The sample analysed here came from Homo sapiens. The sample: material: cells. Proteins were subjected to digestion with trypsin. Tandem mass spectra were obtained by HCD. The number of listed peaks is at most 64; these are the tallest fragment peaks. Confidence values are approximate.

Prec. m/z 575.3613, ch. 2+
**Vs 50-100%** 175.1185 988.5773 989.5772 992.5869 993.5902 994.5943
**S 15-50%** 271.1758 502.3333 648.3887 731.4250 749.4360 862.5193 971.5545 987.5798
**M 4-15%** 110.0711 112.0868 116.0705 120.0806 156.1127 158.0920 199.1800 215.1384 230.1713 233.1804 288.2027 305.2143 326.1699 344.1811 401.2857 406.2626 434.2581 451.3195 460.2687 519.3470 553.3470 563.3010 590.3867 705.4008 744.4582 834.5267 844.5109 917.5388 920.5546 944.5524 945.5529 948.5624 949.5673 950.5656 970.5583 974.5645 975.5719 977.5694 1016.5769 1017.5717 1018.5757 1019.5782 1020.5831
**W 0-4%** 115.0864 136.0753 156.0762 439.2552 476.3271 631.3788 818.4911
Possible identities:
1) [+304.2071]-TLETLIR, probability 45%
2) [+304.2071]-TLETLLR, probability 45%
3) [+304.2071]-TLETILR, probability 10%
Precursor neutral mass: 1148.708 Da
Peak annotations for the leading candidate: 175.12 (y_1+); 288.20 (y_2+); 401.29 (y_3+); 502.33 (y_4+); 631.38 (y_5+); 744.46 (y_6+); 406.26 (b_1+); 519.35 (b_2+); 648.39 (b_3+); 749.44 (b_4+); 862.52 (b_5+); 158.09 (y_1-NH3+); 271.18 (y_2-NH3+); 731.43 (b_4-H2O+); 844.51 (b_5-H2O+); 834.53 (a_5+); 326.17 (int LET-H2O); 344.18 (int LET); 112.09 (imm. R-NH3); 305.21 (intact tag)